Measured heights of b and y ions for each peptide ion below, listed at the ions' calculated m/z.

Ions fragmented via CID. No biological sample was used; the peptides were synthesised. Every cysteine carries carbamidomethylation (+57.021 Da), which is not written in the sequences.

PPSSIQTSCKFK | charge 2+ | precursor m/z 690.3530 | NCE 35
195.113 : 1 = b2
282.145 : 5 = b3
294.181 : 15 = y2
369.177 : 3 = b4
422.276 : 1 = y3
482.261 : 7 = b5
506.268 : 3 = y8++
549.784 : 4 = y9++
582.307 : 8 = y4
593.300 : 16 = y10++
610.320 : 11 = b6
617.300 : 47 = b11++
641.827 : 100 = y11++
669.339 : 13 = y5
711.367 : 4 = b7
770.387 : 13 = y6
798.399 : 4 = b8
898.445 : 14 = y7
958.430 : 8 = b9
1011.529 : 4 = y8
1086.525 : 31 = b10
1098.561 : 5 = y9
1185.593 : 8 = y10
1233.593 : 10 = b11
1282.646 : 5 = y11

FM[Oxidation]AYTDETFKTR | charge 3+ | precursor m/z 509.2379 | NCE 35
175.119 : 1 = y1
276.167 : 1 = y2
276.169 : 1 = y4++
295.111 : 9 = b2
326.692 : 2 = y5++
366.148 : 3 = b3
391.214 : 6 = y6++
404.262 : 1 = y3
448.727 : 1 = y7++
499.251 : 7 = y8++
529.212 : 1 = b4
551.330 : 1 = y4
580.783 : 11 = y9++
616.301 : 100 = y10++
625.774 : 1 = b10++
630.259 : 1 = b5
652.378 : 1 = y5
676.297 : 1 = b11++
689.819 : 11 = y11++
745.286 : 2 = b6
781.420 : 1 = y6
874.329 : 1 = b7
896.447 : 1 = y7
975.376 : 1 = b8
997.495 : 1 = y8
1122.445 : 1 = b9
1160.558 : 1 = y9

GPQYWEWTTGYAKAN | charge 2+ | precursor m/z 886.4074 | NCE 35
283.140 : 4 = b3
332.193 : 11 = y3
403.230 : 12 = y4
413.209 : 8 = y8++
446.203 : 22 = b4
506.248 : 2 = y9++
566.293 : 17 = y5
623.315 : 40 = y6
632.283 : 20 = b5
724.362 : 25 = y7
745.341 : 10 = y12++
761.325 : 35 = b6
784.862 : 24 = b13++
809.370 : 24 = y13++
820.381 : 100 = b14++
825.410 : 42 = y8
947.405 : 28 = b7
1011.489 : 37 = y9
1048.452 : 14 = b8
1140.532 : 47 = y10
1149.500 : 15 = b9
1206.521 : 13 = b10
1326.611 : 42 = y11
1369.585 : 21 = b11
1440.622 : 27 = b12
1489.675 : 20 = y12
1568.717 : 4 = b13
1639.754 : 1 = b14

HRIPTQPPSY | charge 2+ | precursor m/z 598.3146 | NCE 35
182.081 : 1 = y1
269.113 : 1 = y2
294.167 : 9 = b2
303.180 : 1 = b5++
366.166 : 6 = y3
367.209 : 2 = b6++
407.251 : 10 = b3
415.735 : 6 = b7++
463.219 : 100 = y4
464.262 : 21 = b8++
504.304 : 1 = b4
507.778 : 15 = b9++
591.277 : 1 = y5
605.352 : 1 = b5
692.325 : 1 = y6
733.410 : 93 = b6
789.378 : 8 = y7
830.463 : 3 = b7
902.462 : 9 = y8
927.516 : 1 = b8
1014.548 : 1 = b9
1058.563 : 1 = y9

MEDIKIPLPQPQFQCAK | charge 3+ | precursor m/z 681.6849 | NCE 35
218.150 : 1 = y2
261.090 : 6 = b2
309.152 : 1 = b5++
327.157 : 1 = y5++
376.117 : 4 = b3
378.181 : 2 = y3
391.187 : 3 = y6++
414.220 : 3 = b7++
439.713 : 43 = y7++
470.762 : 7 = b8++
489.201 : 5 = b4
506.239 : 3 = y4
519.289 : 9 = b9++
552.269 : 100 = y9++
583.318 : 52 = b10++
608.811 : 8 = y10++
617.296 : 7 = b5
653.308 : 24 = y5
657.337 : 25 = y11++
713.879 : 9 = y12++
730.380 : 15 = b6
769.408 : 6 = b13++
777.927 : 18 = y13++
781.366 : 6 = y6
827.433 : 8 = b7
833.437 : 7 = b14++
834.469 : 9 = y14++
878.419 : 99 = y7
891.982 : 56 = y15++
913.452 : 4 = b15++
940.517 : 66 = b8
948.971 : 5 = b16++
956.503 : 16 = y16++
1006.477 : 2 = y8
1037.570 : 4 = b9
1103.530 : 6 = y9
1165.629 : 17 = b10
1216.614 : 3 = y10
1262.681 : 1 = b11
1313.667 : 1 = y11
1390.740 : 1 = b12
1537.808 : 1 = b13
1554.846 : 1 = y13

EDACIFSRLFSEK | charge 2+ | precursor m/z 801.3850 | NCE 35
245.077 : 1 = b2
276.155 : 3 = y2
316.114 : 1 = b3
363.187 : 12 = y3
390.224 : 1 = y6++
476.145 : 3 = b4
490.219 : 1 = b8++
507.274 : 1 = y8++
510.256 : 9 = y4
563.816 : 2 = y9++
589.229 : 3 = b5
620.295 : 1 = b10++
623.340 : 5 = y5
643.832 : 6 = y10++
663.811 : 1 = b11++
679.350 : 100 = y11++
728.332 : 2 = b12++
736.297 : 2 = b6
736.864 : 17 = y12++
779.441 : 13 = y6
823.329 : 1 = b7
866.473 : 13 = y7
979.430 : 6 = b8
1013.541 : 27 = y8
1092.514 : 9 = b9
1126.625 : 8 = y9
1239.583 : 22 = b10
1286.656 : 2 = y10
1326.615 : 7 = b11
1357.693 : 1 = y11
1455.657 : 13 = b12
1472.720 : 1 = y12